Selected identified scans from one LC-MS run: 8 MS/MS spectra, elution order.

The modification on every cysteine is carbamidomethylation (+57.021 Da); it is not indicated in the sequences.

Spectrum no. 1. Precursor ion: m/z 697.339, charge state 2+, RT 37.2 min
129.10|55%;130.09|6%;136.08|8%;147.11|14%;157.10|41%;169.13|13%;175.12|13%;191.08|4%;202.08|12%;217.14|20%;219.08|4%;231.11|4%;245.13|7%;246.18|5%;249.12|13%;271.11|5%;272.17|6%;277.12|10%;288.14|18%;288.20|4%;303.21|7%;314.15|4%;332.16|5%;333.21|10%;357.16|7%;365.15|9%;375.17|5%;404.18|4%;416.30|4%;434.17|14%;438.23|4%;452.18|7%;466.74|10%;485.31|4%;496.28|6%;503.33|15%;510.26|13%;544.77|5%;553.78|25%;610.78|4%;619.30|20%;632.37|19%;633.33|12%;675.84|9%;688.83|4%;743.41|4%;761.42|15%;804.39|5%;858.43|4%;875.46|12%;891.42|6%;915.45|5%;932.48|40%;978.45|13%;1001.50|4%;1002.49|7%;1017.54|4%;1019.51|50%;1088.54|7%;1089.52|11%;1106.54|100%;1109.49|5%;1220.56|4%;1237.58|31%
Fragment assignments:
a1	129.10
y1-NH3	130.09
y1	147.11
b1	157.10
int(MS-CO)	191.08
int(MS)	219.08
b2	288.14
y2	303.21
b3-H2O	357.16
b3	375.17
y3	416.30
y7²⁺	438.23
y8²⁺	466.74
y4	503.33
y9²⁺	510.26
y10-H2O²⁺	544.77
y10²⁺	553.78
y11-NH3²⁺	610.78
y11²⁺	619.30
y5	632.37
parent-NH3²⁺	688.83
y6-H2O	743.41
y6	761.42
y7-NH3	858.43
y7	875.46
y8-NH3	915.45
y8	932.48
y9-H2O	1001.50
y9-NH3	1002.49
y9	1019.51
y10-H2O	1088.54
y10-NH3	1089.52
y10	1106.54
y11-NH3	1220.56
y11	1237.58
Matches:
1) (+43.01)-LMSSGNEESLRK	99%
Molecular formula: C55H96N18O22S
Calculated mass: 1392.6667 Da
Precursor neutral mass: 1392.663 Da
Order taken from the database: none

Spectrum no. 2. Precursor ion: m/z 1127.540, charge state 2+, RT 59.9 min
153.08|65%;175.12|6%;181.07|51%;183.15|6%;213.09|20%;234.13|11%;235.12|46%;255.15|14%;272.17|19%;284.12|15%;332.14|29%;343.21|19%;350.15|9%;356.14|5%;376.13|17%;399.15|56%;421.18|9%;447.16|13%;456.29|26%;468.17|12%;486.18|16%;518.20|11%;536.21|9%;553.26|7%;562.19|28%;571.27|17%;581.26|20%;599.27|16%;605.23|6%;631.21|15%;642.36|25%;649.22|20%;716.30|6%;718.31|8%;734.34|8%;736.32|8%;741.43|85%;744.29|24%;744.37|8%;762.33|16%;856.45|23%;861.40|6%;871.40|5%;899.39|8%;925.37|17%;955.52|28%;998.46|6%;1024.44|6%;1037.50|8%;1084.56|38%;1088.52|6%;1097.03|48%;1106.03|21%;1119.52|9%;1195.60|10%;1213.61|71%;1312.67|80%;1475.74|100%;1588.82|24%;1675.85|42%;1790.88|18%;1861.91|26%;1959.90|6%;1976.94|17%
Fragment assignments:
a1	153.08
y1	175.12
b1	181.07
int(PD)	213.09
y2-NH3	255.15
y2	272.17
int(PDA)	284.12
y3	343.21
int(PDAD)	399.15
y4	456.29
int(PDADS)	486.18
int(PDADSL)	599.27
y6	642.36
y7	741.43
y8	856.45
y9	955.52
y19²⁺	1037.50
y10	1084.56
y11-H2O	1195.60
y11	1213.61
y12	1312.67
y13	1475.74
y14	1588.82
y15	1675.85
y16	1790.88
y17	1861.91
y18	1976.94
Matches:
1) (+43.01)-HPDADSLYVEEVDVGEIAPR	99%
Molecular formula: C97H148N26O36
Calculated mass: 2253.0550 Da
Precursor neutral mass: 2253.065 Da
Order taken from the database: G15-E16

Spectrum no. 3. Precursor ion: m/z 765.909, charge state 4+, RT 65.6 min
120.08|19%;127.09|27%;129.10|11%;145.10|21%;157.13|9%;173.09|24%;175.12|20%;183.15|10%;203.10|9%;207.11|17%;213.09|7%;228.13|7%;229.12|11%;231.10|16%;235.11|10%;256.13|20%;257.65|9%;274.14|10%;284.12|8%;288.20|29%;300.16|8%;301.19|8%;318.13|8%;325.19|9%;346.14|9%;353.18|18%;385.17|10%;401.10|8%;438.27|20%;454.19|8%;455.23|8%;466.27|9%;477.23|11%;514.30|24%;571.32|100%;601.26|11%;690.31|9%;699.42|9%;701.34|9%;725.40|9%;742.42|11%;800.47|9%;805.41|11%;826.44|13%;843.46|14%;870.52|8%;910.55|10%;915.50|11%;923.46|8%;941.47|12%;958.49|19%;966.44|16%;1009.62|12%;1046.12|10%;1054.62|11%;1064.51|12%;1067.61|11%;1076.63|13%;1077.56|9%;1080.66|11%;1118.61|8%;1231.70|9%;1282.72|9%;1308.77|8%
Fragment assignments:
Imm-F	120.08
a2	145.10
b2	173.09
y1	175.12
int(TE-CO)	203.10
int(SF-CO)	207.11
int(DP)	213.09
int(LD)	229.12
int(TE)	231.10
int(SF)	235.11
b3-H2O	256.13
y4²⁺	257.65
b3	274.14
int(GPE)	284.12
y2	288.20
int(ALD)	300.16
int(TES)	318.13
b4-H2O	385.17
int(PVAVA)	438.27
int(K(+43.01)GPE)	455.23
y4	514.30
y5	571.32
b7-H2O	690.31
y6-NH3	725.40
y6	742.42
y7-NH3	826.44
y7	843.46
y8-NH3	941.47
y8	958.49
y19-NH3²⁺	1067.61
Matches:
1) TATESFASDPILYRPVAVALDTK(+43.01)GPEIR	90%
Molecular formula: C136H218N36O44
Calculated mass: 3059.5928 Da
Precursor neutral mass: 3059.607 Da
Order taken from the database: T1-A2, E4-L20, P25-E26

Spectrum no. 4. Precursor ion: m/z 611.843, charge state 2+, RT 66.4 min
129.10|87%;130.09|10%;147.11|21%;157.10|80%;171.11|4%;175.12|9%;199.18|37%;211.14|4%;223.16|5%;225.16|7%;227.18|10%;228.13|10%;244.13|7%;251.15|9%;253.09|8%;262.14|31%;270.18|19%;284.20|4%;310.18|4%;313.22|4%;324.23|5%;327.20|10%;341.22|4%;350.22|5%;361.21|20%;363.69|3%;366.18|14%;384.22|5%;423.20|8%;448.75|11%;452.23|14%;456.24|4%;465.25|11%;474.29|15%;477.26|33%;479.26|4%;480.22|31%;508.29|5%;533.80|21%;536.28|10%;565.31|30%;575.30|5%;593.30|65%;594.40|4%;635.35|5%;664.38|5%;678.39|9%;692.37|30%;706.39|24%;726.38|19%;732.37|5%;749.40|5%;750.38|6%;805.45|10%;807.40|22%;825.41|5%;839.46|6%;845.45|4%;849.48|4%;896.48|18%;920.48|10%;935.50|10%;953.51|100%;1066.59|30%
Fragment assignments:
a1	129.10
y1-NH3	130.09
y1	147.11
b1	157.10
int(LG)	171.11
int(HI-CO)	223.16
int(LGG)	228.13
y2-H2O	244.13
int(HI)	251.15
int(DH)	253.09
y2	262.14
b2	270.18
b3	327.20
int(LGGL)	341.22
int(HIV)	350.22
y3	361.21
y6²⁺	363.69
int(LDH)	366.18
b4	384.22
int(GLDH)	423.20
y8²⁺	448.75
int(DHIV)	465.25
y4	474.29
y9²⁺	477.26
int(LDHI)	479.26
y10²⁺	533.80
y6	726.38
b7	749.40
y7	839.46
y8	896.48
y9-H2O	935.50
y9	953.51
y10	1066.59
Matches:
1) (+43.01)-LLGGLDHIVDK	99%
Molecular formula: C54H91N15O17
Calculated mass: 1221.6717 Da
Precursor neutral mass: 1221.671 Da
Order taken from the database: D6-H7

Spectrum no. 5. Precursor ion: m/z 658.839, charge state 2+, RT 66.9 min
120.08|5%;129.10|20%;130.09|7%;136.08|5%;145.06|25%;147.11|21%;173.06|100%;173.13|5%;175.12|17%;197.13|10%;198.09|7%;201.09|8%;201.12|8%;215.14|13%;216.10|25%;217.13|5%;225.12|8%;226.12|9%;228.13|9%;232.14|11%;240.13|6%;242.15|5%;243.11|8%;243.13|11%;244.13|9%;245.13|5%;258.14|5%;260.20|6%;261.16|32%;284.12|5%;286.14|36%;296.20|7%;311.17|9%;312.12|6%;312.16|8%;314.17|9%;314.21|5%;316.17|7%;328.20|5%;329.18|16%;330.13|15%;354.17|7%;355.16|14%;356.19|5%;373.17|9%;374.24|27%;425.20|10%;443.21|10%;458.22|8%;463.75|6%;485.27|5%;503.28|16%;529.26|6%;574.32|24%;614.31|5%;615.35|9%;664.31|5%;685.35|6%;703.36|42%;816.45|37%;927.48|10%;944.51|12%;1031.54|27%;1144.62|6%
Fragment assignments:
y1-H2O	129.10
y1-NH3	130.09
a1	145.06
y1	147.11
b1	173.06
int(LS-CO)	173.13
int(SQ-H2O)	198.09
int(EA)	201.09
int(LS)	201.12
int(IE-CO)	215.14
int(SQ)	216.10
int(IE-H2O)	225.12
int(LN)	228.13
int(QI)	242.15
int(IE)	243.13
y2-NH3	244.13
a2	258.14
y2	261.16
b2	286.14
int(LSQ-H2O)	311.17
int(EAE-H2O)	312.12
int(IEA)	314.17
int(LSQ)	329.18
int(EAE)	330.13
b3-H2O	355.16
b3	373.17
y3	374.24
int(IEAE)	443.21
int(SQIE)	458.22
y8-H2O²⁺	463.75
y4-H2O	485.27
y4	503.28
y5	574.32
b5	614.31
y6-H2O	685.35
y6	703.36
y7	816.45
y8-NH3	927.48
y8	944.51
y9	1031.54
y10	1144.62
Matches:
1) (+43.01)-ELSQIEAELNK	99%
Molecular formula: C55H93N15O22
Calculated mass: 1315.6620 Da
Precursor neutral mass: 1315.663 Da
Order taken from the database: none

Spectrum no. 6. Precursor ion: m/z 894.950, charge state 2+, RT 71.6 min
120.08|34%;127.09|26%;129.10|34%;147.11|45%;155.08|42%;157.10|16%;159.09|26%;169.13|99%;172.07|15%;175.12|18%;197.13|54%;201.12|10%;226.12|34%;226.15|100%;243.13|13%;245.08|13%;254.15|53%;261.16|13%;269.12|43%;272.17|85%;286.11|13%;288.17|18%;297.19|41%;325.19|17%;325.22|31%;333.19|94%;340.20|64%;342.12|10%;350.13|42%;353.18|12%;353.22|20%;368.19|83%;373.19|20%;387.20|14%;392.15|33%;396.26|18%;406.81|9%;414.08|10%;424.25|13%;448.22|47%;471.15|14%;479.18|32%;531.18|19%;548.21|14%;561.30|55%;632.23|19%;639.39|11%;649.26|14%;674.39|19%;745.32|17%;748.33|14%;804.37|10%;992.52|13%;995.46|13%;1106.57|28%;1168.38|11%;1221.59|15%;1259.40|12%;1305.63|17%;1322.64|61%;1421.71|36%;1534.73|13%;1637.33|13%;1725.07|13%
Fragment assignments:
Imm-F	120.08
y1-H2O	129.10
y1	147.11
Imm-W	159.09
b2	172.07
int(GPV)	254.15
b3	269.12
int(NGN)	286.11
y2	333.19
a4	340.20
int(GPVV)	353.22
b4	368.19
y3	448.22
y4	561.30
y5	674.39
y8	992.52
y9	1106.57
y10	1221.59
y11	1322.64
y12	1421.71
Matches:
1) (+43.01)-AGPVVTDNGNFILDWK	99%
Molecular formula: C81H121N21O25
Calculated mass: 1787.8842 Da
Precursor neutral mass: 1787.885 Da
Order taken from the database: A1-G2, G9-F11

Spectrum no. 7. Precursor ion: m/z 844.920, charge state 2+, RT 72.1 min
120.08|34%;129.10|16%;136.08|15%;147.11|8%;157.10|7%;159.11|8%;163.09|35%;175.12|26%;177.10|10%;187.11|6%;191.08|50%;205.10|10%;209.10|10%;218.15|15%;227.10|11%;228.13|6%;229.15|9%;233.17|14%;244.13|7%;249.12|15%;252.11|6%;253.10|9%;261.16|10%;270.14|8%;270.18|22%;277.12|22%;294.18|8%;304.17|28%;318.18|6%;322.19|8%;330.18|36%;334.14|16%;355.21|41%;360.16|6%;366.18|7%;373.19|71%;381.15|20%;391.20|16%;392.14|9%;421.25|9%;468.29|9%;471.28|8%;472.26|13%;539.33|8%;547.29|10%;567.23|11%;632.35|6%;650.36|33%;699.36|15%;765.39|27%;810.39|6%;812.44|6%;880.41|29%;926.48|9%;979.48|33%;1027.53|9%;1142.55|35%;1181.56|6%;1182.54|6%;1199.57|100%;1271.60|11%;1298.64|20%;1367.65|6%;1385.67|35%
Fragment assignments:
Imm-F	120.08
int(VG-CO)	129.10
Imm-Y	136.08
int(VG)	157.10
int(SV-CO)	159.11
a1	163.09
y1	175.12
int(SV)	187.11
b1	191.08
int(SVG)	244.13
b2	304.17
b3-H2O	373.19
b3	391.20
y3	421.25
b4-H2O	472.26
b5	547.29
y5-H2O	632.35
y5	650.36
y6	765.39
y7	880.41
y8	979.48
y9	1142.55
y10-H2O	1181.56
y10-NH3	1182.54
y10	1199.57
y11	1298.64
y12-H2O	1367.65
y12	1385.67
Matches:
1) (+43.01)-FISVGYVDDTQFVR	99%
Molecular formula: C77H113N19O24
Calculated mass: 1687.8206 Da
Precursor neutral mass: 1687.825 Da
Order taken from the database: T10-Q11, F12-V13

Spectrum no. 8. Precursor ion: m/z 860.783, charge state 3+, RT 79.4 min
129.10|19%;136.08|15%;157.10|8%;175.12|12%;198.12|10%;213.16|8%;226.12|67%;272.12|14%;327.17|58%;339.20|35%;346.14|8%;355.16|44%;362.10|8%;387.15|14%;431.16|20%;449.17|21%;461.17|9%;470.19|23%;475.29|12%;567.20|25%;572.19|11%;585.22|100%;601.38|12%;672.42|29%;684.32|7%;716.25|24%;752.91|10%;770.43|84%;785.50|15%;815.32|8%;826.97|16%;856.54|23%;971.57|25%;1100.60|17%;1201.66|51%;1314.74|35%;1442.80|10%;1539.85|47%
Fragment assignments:
y1-H2O	129.10
int(GV)	157.10
int(PQ-CO)	198.12
int(VL)	213.16
int(PQ)	226.12
int(GVD)	272.12
a4	327.17
int(LPQ)	339.20
int(DMV)	346.14
b4	355.16
int(DDM)	362.10
int(GVDD)	387.15
int(VDDM)	461.17
b5	470.19
b6-H2O	567.20
b6	585.22
y5	601.38
y6	672.42
int(PQITED)	684.32
b7	716.25
y14²⁺	770.43
y7	785.50
b8	815.32
y15²⁺	826.97
y8	856.54
y9	971.57
y10	1100.60
y11	1201.66
y12	1314.74
y13	1442.80
y14	1539.85
Matches:
1) (-17.03)-QSGVDDMVLLPQITEDAIAANLRK	99%
Molecular formula: C111H186N30O38S
Calculated mass: 2579.3265 Da
Precursor neutral mass: 2579.327 Da
Order taken from the database: Q1-V4, A20-K24

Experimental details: The origin of the sample is Homo sapiens. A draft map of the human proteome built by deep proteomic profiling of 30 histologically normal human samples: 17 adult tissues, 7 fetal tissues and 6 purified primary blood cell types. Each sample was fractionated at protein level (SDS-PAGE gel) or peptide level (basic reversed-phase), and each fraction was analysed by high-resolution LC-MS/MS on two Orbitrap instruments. Recorded for this sample: clinical group: histologically normal; time: adult; material: CD4+ T cells; extract: basic reversed-phase peptide fractionation; method: basic reversed-phase fractionation, LTQ Orbitrap Elite; fraction: 19. The digest was prepared with trypsin. Fragmentation method: HCD.